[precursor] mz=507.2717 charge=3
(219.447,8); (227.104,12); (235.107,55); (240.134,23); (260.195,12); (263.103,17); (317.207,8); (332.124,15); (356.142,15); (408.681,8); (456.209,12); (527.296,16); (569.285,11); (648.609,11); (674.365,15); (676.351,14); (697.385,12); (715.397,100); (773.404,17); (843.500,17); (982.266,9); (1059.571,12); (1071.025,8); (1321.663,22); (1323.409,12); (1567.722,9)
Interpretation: VVDFSEKPTGEALK
Conf.: 90%
Other possibilities: -
PTMs: none
Precursor error: +0.2 ppm
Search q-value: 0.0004
Neutral mass: 1518.793 Da
Order taken from the database: D3-F4, S5-E6, P8-A12, L13-K14
Interpreted peaks: 260.20 = y2+, 715.40 = y7+, 843.50 = y8+, 1059.57 = y10+, 1321.66 = y12+, 697.39 = y7-H2O+, 456.21 = int PTGEA

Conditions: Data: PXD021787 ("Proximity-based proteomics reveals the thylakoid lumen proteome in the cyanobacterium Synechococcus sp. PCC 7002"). Species in the dataset: Synechococcus sp. and Picosynechococcus sp. PCC 7002. Sample details: strain: PCC 7002; material: cells; medium: A+ medium, 37 °C, continuous light; treatment: biotin-phenol 2.5 mM 30 min then H2O2 10 mM 1 min (APEX2 labelling); extract: streptavidin enrichment of biotinylated proteins, on-bead trypsin digest. Proteins were digested with trypsin. These spectra were measured on Q Exactive HF-X. The peak lists were processed by MaxQuant, which moves fragments of known charge to their 1+ m/z.